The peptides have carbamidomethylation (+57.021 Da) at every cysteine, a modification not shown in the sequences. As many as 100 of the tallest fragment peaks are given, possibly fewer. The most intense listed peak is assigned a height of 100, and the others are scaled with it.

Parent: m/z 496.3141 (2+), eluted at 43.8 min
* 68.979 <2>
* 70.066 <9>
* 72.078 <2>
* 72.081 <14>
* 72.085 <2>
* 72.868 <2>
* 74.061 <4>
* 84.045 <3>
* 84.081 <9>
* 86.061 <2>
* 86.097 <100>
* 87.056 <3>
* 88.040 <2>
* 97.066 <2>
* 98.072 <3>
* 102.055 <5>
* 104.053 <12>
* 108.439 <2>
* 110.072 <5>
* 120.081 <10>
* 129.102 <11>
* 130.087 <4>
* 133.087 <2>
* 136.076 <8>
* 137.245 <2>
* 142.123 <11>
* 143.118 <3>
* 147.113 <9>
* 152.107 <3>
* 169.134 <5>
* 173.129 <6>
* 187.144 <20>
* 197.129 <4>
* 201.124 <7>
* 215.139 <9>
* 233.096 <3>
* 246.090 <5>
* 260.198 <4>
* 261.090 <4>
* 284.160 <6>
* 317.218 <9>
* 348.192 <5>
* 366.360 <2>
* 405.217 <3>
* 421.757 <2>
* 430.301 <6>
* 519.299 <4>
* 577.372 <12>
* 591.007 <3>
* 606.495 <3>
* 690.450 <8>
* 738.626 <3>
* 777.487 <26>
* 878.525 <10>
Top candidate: LTSIFIGLK 99%
Elemental formula: C48H82N10O12; Calculated monoisotopic mass: 990.6114 Da; Precursor error: +2.3 ppm; Explained intensity: 67%; Backbone bonds with an ion: 8 of 8; Protein match: GmrSD restriction endonucleases N-terminal domain-containing protein (ANACAC_00715, B0MAY9); Protein's organism: Anaerostipes caccae; Neutral mass: 990.614 Da
Interpreted peaks:
L/I immonium 86.10
y7 777.49
a2 187.14
y5 577.37
y1-H2O 129.10
y8 878.53
F immonium 120.08
y3 317.22
b2 215.14
y1 147.11
K-NH3 immonium 84.08
y6 690.45
int(SI) 201.12
y4 430.30
b3-H2O 284.16
int(SI-CO) 173.13
int(SIF) 348.19
T immonium 74.06
y1-NH3 130.09
b2-H2O 197.13
y2 260.20

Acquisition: The study covers Anaerostipes caccae and Pseudoramibacter alactolyticus. Sample conditions: material: cells; time: mid-exponential phase. Protein cleavage by trypsin. MS/MS on Q Exactive, fragmentation by HCD.